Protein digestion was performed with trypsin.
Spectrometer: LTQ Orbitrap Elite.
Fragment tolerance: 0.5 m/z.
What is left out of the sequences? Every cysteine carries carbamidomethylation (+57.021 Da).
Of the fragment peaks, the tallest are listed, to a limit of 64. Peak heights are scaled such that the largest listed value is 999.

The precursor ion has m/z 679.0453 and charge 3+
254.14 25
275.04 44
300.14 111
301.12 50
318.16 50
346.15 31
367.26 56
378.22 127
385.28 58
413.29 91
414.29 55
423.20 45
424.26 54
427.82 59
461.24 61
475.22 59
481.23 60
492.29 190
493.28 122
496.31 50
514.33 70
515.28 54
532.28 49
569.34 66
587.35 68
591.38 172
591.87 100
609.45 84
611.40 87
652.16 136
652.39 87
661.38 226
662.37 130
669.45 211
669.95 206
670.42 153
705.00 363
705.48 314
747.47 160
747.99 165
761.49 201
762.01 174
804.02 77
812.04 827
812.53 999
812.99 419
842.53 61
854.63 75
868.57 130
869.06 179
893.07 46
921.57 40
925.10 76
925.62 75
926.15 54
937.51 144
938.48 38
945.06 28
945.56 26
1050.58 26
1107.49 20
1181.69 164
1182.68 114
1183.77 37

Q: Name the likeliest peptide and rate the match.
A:
#1 ADLITIARPYADAIFSVAK, 99%

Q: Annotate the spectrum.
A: 921.57 y9 | 461.24 y9++ | 1181.69 y11 | 591.38 y11++ | 669.45 y12++ | 705.00 y13++ | 761.49 y14++ | 812.04 y15++ | 868.57 y16++ | 925.10 y17++ | 300.14 b3 | 413.29 b4 | 514.33 b5 | 854.63 b8 | 427.82 b8++ | 945.06 b18++ | 496.31 b5-H2O | 609.45 b6-H2O | 385.28 a4 | 1182.68 y11 iso1

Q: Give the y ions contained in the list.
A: y9, y11, y12, y13, y14, y15, y16 and y17.